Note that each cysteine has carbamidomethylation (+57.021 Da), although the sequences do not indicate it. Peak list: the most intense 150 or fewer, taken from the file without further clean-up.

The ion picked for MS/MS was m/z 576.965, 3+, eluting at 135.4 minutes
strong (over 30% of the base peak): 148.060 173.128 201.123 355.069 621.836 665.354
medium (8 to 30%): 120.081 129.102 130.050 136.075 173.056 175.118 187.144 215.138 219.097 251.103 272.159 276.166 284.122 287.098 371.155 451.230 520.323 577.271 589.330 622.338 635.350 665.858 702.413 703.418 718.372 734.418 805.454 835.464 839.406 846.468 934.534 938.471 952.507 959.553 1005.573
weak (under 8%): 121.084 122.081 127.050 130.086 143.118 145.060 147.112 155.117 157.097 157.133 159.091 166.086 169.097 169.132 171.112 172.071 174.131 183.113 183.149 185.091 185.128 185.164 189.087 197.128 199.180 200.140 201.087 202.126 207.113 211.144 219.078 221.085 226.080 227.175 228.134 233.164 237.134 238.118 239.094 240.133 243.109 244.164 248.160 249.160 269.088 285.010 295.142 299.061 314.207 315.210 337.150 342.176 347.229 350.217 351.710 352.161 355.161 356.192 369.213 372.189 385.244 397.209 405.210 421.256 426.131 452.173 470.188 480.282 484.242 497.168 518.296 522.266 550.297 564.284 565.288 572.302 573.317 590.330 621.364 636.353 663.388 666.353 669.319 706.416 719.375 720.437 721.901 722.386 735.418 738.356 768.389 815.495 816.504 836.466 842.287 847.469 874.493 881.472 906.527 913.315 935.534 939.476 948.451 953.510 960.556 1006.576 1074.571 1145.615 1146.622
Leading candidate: DGNISPADIKEALETR
Estimated confidence: 99%
Mods: none
Theoretical neutral mass: 1727.8690 Da
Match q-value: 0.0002
Measured neutral mass: 1727.873 Da
Stretches of unproven order: D1-G2
Peak labels: 145.060: a2; 173.056: b2; 175.118: y1; 269.088: b3-H2O; 276.166: y2; 284.122: PAD internal; 287.098: b3; 369.213: ISPA internal; 371.155: SPAD internal; 372.189: GNIS internal; 397.209: PADI internal; 405.210: y3; 470.188: b5-NH3; 480.282: y8(2+); 518.296: y4; 572.302: y5-NH3; 573.317: y10(2+); 589.330: y5; 590.330: y5 isotope; 621.836: y11(2+); 622.338: y11(2+) isotope; 665.354: y12(2+); 665.858: y12(2+) isotope; 666.353: y12(2+) 2nd isotope; 718.372: y6; 719.375: y6 isotope; 721.901: y13(2+); 846.468: y7; 847.469: y7 isotope; 959.553: y8; 960.556: y8 isotope; 1074.571: y9; 1145.615: y10; 1146.622: y10 isotope

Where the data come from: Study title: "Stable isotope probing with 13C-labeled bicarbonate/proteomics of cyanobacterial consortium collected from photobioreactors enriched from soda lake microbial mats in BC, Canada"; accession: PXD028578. The origin of the sample is Phormidium sp. OSCR. Conditions of this sample: material: cell pellet; treatment: 13C-bicarbonate (2% 13C); setting: stirred photobioreactor, 16:8 h light:dark. Digestion: trypsin. Instrument: Q Exactive (fragmentation by HCD).